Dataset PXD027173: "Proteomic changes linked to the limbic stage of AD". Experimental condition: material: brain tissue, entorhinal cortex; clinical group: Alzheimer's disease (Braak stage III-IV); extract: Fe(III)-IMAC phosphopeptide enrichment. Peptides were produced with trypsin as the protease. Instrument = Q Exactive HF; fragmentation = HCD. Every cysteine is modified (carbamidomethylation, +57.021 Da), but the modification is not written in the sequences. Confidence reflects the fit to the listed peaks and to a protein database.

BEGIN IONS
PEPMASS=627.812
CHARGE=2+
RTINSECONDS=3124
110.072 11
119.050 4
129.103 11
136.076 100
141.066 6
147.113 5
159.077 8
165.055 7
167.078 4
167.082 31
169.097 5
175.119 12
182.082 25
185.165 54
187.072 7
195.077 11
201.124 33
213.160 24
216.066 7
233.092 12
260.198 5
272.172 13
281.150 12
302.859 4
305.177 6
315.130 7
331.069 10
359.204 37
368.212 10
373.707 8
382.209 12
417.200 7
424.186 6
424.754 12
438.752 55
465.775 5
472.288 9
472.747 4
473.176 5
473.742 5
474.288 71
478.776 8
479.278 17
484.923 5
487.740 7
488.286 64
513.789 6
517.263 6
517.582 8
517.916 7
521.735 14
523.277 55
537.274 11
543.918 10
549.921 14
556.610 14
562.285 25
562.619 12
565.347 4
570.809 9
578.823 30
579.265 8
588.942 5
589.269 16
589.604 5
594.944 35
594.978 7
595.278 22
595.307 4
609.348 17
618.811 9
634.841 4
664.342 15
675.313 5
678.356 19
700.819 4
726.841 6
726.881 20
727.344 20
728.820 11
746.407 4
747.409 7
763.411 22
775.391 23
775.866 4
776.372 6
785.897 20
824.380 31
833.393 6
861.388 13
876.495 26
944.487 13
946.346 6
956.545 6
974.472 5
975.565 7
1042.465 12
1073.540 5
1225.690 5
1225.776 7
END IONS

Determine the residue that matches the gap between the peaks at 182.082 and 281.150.
Gap: 99.068 | Match: valine (V) | Residue mass: 99.068

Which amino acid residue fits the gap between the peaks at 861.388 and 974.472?
For a gap of 113.084, the match is leucine or isoleucine (L/I), with residue mass 113.084.

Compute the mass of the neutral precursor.
The m/z less the proton mass (1.00728), all multiplied by 2, is 1253.609 Da.

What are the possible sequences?
VLSHKES(+79.97)LVY (85%); else VLS(+79.97)HKESLVY (10%)
Positional isomers that this scan does not fully resolve.

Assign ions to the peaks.
110.07 (imm(H)), 136.08 (imm(Y)), 182.08 (y1), 185.17 (a2), 213.16 (b2), 281.15 (y2), 382.21 (b7-H3PO4++), 438.75 (b8-H3PO4++), 472.75 (y8-H3PO4++), 487.74 (b8++), 488.29 (b9-H3PO4++), 521.74 (y8++), 537.27 (b9++), 565.35 (b5), 578.82 (prec-H3PO4++), 618.81 (prec-H2O++), 763.41 (b7-H3PO4), 833.39 (a7), 861.39 (b7), 876.50 (b8-H3PO4), 944.49 (y8-H3PO4), 974.47 (b8), 975.57 (b9-H3PO4), 1042.47 (y8), 1073.54 (b9)

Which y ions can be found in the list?
y1, y2 and y8.